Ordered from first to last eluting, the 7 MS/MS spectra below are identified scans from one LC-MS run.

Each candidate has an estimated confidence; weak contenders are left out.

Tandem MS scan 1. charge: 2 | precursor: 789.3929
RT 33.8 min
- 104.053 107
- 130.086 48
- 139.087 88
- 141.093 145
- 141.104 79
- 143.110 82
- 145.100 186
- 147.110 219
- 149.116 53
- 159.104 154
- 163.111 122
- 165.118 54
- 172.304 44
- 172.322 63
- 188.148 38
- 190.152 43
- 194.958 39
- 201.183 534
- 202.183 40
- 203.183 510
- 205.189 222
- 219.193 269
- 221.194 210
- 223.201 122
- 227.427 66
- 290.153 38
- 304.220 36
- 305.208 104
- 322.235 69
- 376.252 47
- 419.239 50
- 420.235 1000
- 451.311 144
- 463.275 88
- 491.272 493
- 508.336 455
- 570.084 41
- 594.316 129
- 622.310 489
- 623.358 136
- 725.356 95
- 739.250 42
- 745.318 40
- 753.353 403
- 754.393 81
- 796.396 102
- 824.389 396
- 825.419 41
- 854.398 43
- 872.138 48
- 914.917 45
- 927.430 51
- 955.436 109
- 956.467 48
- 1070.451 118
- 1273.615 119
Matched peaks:
b1 420.235
b2 491.272
b3 622.310
y2 508.336
b4 753.353
b5 824.389
y1 451.311
y3 623.358
a3 594.316
b7 1070.451
b6 955.436
imm. M 104.053
cleaved tag 305.208
a5 796.396
a4 725.356
a2 463.275
y4 754.393
a6 927.430
y6 956.467
y5 825.419
Match: [+304.2054]-DAMMAMN[+0.9840]GK[+304.2054] 0.99
Source protein: Cold-inducible RNA-binding protein (CIRBP, A0A8C2RAW4)
Position in protein: 226-234
Order not fixed by the main ion series: none

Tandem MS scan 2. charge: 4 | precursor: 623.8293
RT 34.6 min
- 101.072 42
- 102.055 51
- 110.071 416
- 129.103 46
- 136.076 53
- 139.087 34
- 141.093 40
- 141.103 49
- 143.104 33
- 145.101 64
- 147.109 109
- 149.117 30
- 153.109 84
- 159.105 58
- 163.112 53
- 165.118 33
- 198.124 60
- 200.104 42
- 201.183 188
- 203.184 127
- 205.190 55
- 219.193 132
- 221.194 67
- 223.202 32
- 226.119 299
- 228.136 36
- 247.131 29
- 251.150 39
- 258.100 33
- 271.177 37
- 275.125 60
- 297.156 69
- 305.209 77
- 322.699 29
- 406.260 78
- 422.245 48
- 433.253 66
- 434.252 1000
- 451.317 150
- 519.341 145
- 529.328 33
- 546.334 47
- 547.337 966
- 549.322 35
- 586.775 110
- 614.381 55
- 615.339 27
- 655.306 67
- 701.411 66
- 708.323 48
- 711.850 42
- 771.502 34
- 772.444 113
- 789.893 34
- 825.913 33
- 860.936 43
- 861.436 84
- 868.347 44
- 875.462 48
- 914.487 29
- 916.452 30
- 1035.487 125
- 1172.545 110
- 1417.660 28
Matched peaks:
b1 434.252
b2 547.337
imm. H 110.071
internal-PQ 226.119
y1 451.317
a2 519.341
y5 1035.487
b4 772.444
y6++ 586.775
y6 1172.545
y4 861.436
a1 406.260
cleaved tag 305.209
internal-PQA 297.156
y7++ 655.306
y3 701.411
internal-HH 275.125
internal-PQ-CO 198.124
y2 614.381
imm. Y 136.076
imm. E 102.055
y12++ 860.936
y8++ 711.850
imm. Q 101.072
internal-QA 200.104
internal-LH 251.150
internal-AGV 228.136
y10++ 789.893
b2-H2O 529.328
y13-NH3++ 916.452
internal-HH-CO 247.131
Match: [+304.2054]-ELPQAAGVLHHC[+71.0371]C[+57.0215]SYK[+304.2054] 0.90
Source protein: Amine oxidase (LOC102169793, A0A452F378)
Position in protein: 186-201
Order not fixed by the main ion series: P3-Q4, G7-V8

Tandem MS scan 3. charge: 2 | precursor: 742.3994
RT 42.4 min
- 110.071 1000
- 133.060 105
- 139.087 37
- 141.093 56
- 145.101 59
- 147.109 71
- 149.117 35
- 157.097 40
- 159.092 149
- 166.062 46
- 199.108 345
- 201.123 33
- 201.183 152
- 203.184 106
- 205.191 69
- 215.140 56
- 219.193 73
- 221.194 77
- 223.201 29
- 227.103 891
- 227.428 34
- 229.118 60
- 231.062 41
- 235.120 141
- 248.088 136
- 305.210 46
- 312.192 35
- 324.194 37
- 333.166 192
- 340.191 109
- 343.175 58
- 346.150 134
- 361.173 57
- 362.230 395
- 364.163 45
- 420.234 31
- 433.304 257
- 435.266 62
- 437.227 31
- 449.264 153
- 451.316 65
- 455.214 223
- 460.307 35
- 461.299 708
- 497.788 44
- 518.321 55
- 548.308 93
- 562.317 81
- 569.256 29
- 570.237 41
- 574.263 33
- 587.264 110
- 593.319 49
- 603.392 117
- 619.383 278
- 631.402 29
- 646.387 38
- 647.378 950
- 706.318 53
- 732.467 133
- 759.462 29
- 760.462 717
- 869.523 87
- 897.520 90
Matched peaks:
imm. H 110.071
b3 647.378
internal-PE 227.103
b4 760.462
b2 461.299
b1 362.230
internal-PE-CO 199.108
a3 619.383
a2 433.304
internal-PEID 455.214
b5++ 449.264
imm. W 159.092
internal-HP 235.120
y2 248.088
a4 732.467
y5 587.264
y1 133.060
b5 897.520
a5 869.523
b7++ 562.317
internal-ID 229.118
y3 361.173
y6-H2O 706.318
cleaved tag 305.210
b6++ 497.788
y5-NH3 570.237
y2-NH3 231.062
internal-ID-CO 201.123
internal-WIH 437.227
y5-H2O 569.256
Match: [+304.2054]-GVWIHPEIDN 0.99
Order not fixed by the main ion series: none

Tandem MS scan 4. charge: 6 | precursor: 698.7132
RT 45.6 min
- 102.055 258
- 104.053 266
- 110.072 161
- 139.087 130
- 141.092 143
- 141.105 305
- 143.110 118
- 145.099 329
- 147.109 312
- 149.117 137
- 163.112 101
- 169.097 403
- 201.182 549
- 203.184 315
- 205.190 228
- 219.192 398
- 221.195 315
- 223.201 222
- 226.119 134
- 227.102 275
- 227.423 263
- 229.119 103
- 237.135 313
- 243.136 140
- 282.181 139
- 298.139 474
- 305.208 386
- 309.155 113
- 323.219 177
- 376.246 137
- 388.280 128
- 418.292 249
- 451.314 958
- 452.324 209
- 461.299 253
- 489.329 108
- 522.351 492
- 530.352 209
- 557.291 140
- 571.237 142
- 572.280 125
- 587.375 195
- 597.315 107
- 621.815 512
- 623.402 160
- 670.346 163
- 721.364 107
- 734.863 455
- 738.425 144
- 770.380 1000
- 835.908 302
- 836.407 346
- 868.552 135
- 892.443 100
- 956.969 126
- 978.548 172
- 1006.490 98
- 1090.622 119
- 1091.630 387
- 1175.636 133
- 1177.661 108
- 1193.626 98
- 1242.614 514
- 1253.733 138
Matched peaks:
b12++ 770.380
y1 451.314
b9 1242.614
b9++ 621.815
y2 522.351
internal-AEP 298.139
b11++ 734.863
b13++ iso1 836.407
b13++ 835.908
imm. M 104.053
imm. E 102.055
internal-GPK[+304.2054] 587.375
b10++ 670.346
imm. H 110.072
y3 623.402
y4 738.425
internal-PAGTED 571.237
b8++ 557.291
internal-PAL 282.181
internal-PAG 226.119
y9-H2O 1175.636
b15++ 956.969
y9++ 597.315
b14++ 892.443
y9 1193.626
b16++ 1006.490
Match: [+304.2054]-VHVSEEGAEPEAMLEVLGPK[+304.2054]PALPAGTEDTAK[+304.2054] picked at isotope +2 0.90
Order not fixed by the main ion series: V1-A8, L17-L23, P24-E28

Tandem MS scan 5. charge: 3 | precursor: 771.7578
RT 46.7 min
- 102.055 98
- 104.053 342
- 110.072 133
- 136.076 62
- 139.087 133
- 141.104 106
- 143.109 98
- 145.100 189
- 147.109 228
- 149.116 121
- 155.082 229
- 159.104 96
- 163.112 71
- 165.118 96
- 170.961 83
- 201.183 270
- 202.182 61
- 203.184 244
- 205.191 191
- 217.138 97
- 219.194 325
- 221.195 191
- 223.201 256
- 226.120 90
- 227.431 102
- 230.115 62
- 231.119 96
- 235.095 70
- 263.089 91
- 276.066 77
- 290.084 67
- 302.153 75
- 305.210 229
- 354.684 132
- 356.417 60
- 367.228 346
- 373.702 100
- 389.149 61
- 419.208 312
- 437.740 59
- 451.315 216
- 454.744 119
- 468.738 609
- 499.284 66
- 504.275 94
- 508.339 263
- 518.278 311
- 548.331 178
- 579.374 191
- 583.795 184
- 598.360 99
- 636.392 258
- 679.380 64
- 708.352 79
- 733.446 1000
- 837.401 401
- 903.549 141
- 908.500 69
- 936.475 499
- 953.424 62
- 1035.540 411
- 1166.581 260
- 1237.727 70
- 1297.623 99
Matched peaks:
y5 733.446
b5++ 468.738
b5 936.475
b6 1035.540
b4 837.401
y5++ 367.228
imm. M 104.053
b4++ 419.208
b6++ 518.278
y2 508.339
b7 1166.581
y4 636.392
cleaved tag 305.210
internal-PG 155.082
y1 451.315
y3 579.374
b7++ 583.795
b2 548.331
y7 903.549
b3++ 354.684
b8 1297.623
imm. E 102.055
internal-MM 263.089
b3 708.352
internal-DC[+57.0215] 276.066
internal-MIG 302.153
internal-C[+57.0215]EV 389.149
Match: K[+304.2054]DC[+57.0215]EVVMMIGLPGAGK[+304.2054] 0.95
Order not fixed by the main ion series: K1-D2, G10-L11

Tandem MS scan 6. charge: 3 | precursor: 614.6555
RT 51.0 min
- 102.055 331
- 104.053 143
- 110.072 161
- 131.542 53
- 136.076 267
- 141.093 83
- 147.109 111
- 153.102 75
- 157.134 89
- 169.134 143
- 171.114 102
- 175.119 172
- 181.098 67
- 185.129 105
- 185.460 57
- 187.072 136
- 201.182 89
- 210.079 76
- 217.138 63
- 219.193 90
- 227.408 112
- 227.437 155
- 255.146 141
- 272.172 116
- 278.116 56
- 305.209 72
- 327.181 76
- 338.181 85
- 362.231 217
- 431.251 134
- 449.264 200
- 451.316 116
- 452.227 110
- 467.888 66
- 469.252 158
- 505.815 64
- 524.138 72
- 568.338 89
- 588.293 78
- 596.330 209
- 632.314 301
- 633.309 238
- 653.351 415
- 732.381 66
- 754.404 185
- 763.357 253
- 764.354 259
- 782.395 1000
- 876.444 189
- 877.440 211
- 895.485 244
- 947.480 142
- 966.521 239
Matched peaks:
b5 782.395
b4 653.351
imm. E 102.055
y5 632.314
imm. Y 136.076
y6 763.357
b6 895.485
b7 966.521
b1 362.231
y7 iso1 877.440
b3 596.330
b2 449.264
y7 876.444
a5 754.404
y1 175.119
y4 469.252
imm. M 104.053
y8 947.480
y2-NH3 255.146
internal-GE 187.072
b2-H2O 431.251
y2 272.172
y4-NH3 452.227
internal-LA 185.129
internal-LA-CO 157.134
a3 568.338
y3-NH3 338.181
internal-T[-18.0106]P-CO 153.102
internal-T[-18.0106]P 181.098
internal-YN 278.116
Match: [+304.2054]-GSFGELALMYNT[-18.0106]PR 0.90
Order not fixed by the main ion series: N11-T12

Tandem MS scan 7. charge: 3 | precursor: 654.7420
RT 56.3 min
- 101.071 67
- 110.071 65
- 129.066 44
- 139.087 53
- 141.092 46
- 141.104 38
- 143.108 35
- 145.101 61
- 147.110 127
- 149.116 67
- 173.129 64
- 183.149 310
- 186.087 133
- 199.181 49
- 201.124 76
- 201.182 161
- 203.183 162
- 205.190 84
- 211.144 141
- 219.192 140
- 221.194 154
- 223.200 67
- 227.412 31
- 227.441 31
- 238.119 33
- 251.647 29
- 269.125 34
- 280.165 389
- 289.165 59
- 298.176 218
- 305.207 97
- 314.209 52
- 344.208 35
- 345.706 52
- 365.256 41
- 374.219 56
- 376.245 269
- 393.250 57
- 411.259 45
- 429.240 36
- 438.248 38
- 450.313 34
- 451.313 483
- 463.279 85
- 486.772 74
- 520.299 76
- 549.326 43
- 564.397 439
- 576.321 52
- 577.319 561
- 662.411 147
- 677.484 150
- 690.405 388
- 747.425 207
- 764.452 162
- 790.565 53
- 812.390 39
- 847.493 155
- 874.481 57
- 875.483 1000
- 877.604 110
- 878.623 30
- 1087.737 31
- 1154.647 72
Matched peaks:
b7 875.483
b4 577.319
y1 451.313
y2 564.397
internal-PLS-H2O 280.165
b5 690.405
internal-PL-CO 183.149
b1 376.245
internal-PLS 298.176
b6 747.425
a7 847.493
y3 677.484
a5 662.411
internal-PL 211.144
internal-GQ 186.087
y5 877.604
b2 463.279
internal-LS 201.124
b3 520.299
b10-H2O 1154.647
imm. Q 101.071
internal-LS-CO 173.129
y4 790.565
internal-PLSL 411.259
a4 549.326
y7 1087.737
Match: [+304.2054]-ASGGIGQPLSLLLK[+304.2054] 0.99
Source protein: Malate dehydrogenase (MDH2, A0A8C2S6Z1)
Position in protein: 40-53
Order not fixed by the main ion series: P8-L9

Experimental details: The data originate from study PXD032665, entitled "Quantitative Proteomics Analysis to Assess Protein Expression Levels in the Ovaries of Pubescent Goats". Derived from Capra hircus. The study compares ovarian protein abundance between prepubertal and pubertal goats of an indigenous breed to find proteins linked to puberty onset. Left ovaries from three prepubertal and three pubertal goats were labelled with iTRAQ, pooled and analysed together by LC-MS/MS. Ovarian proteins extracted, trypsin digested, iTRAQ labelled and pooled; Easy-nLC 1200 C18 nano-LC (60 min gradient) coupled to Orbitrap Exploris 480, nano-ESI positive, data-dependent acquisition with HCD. The sample: strain: Anhui white goat; material: ovary; itraq mix: prepubertal and pubertal ovaries. The peptides come from proteins digested with trypsin.